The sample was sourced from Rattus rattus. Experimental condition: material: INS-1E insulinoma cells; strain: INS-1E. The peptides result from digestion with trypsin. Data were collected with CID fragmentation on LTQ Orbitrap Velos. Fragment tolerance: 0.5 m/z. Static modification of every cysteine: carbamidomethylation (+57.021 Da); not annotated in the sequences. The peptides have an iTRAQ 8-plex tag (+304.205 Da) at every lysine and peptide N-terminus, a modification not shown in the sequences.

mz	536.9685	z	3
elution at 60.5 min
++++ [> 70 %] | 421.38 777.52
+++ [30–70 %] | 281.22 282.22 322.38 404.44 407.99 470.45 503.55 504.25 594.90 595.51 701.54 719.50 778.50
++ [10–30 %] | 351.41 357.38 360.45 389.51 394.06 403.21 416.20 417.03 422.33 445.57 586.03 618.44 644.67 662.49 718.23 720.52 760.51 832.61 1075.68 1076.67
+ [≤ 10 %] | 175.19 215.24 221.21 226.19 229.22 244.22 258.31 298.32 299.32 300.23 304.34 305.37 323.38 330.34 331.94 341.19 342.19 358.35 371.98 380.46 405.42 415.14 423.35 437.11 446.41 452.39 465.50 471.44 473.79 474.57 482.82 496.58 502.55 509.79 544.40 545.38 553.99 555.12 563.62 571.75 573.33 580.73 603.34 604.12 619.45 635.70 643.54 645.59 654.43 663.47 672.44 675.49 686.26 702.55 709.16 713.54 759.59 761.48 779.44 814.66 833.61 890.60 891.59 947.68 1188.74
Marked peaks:
y1: 175.19
y2: 322.38
y5^2: 331.94
b4^2: 360.45
y6^2: 389.51
b1: 404.44
b1 13C: 405.42
b5-18^2: 407.99
y3: 421.38
y3 13C: 422.33
y8^2: 496.58
b2: 503.55
y9^2: 553.99
b8-18^2: 586.03
b8^2: 594.90
b3: 618.44
b3 13C: 619.45
b9^2: 644.67
y5: 662.49
y5 13C: 663.47
b4-18: 701.54
b4-18 13C: 702.55
b10^2: 718.23
b4: 719.50
b4 13C: 720.52
y6-17: 760.51
y6-17 13C: 761.48
y6: 777.52
y6 13C: 778.50
b5: 832.61
b5 13C: 833.61
y7: 890.60
y7 13C: 891.59
b6: 947.68
b7: 1075.68
b7 13C: 1076.67
Match: VVDTIDQLVM(ox)R (prob. 99%)
Monoisotopic mass: 1607.8859 Da
Share of listed intensity explained: 63%
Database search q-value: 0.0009
Order not fixed by the main ion series: none